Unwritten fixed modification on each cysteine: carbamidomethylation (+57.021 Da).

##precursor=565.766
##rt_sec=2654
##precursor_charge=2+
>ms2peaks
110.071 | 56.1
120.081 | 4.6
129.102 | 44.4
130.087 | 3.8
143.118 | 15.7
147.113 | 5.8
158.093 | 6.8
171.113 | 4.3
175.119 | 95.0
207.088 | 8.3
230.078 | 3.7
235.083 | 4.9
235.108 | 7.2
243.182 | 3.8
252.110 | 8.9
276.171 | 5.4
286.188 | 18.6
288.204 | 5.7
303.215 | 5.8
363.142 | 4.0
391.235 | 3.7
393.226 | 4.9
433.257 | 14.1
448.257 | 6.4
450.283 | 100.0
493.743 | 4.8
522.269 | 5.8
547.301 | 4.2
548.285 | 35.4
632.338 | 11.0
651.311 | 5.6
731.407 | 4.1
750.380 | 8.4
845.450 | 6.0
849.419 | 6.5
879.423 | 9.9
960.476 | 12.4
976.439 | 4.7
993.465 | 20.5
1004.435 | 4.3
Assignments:
110.071 → Imm-H
120.081 → Imm-F
158.093 → y1-NH3
175.119 → y1
235.083 → b2-NH3
252.110 → b2
363.142 → b3-H2O
393.226 → y3
522.269 → y4
651.311 → y5
750.380 → y6
879.423 → y7
976.439 → y8-NH3
993.465 → y8
Candidate: HNEVEEAFR, probability 99%
Calculated monoisotopic mass: 1129.5152 Da
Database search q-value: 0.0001
Taxon: Fusobacterium nucleatum
Order not shown by the fragments: A7-F8

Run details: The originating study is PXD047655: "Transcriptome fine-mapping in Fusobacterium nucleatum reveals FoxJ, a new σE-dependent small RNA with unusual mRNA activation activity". Biological source: Fusobacterium nucleatum subsp. nucleatum ATCC 23726. Sample conditions: strain: ATCC 23726; material: cells; genome: NZ_CP028109.1. Enzymatic digestion was performed using trypsin. Acquisition: HCD on Orbitrap Fusion.